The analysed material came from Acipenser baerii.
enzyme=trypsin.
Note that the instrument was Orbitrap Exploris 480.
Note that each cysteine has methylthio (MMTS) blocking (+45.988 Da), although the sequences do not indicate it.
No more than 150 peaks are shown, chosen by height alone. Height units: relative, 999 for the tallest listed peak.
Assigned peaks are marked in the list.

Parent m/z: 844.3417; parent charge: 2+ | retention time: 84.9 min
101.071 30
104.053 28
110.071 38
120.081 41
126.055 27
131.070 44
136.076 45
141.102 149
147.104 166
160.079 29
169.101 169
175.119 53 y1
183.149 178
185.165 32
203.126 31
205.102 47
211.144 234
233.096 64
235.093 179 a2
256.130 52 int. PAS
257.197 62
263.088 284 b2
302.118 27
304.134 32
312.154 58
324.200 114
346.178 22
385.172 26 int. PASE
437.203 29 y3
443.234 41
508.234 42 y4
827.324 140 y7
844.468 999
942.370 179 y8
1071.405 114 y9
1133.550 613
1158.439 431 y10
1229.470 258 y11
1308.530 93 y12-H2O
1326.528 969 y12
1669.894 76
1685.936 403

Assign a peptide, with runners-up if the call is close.
LCVPASEDACVAICR (99%)

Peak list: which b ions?
b2.

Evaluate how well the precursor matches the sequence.
m/z calculated: 844.3438. Resulting error: -2.5 ppm.

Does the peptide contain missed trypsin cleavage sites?
Count: 0.

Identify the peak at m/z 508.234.
m/z 508.234 is y4: the last 4 residues (AICR), charge 1+.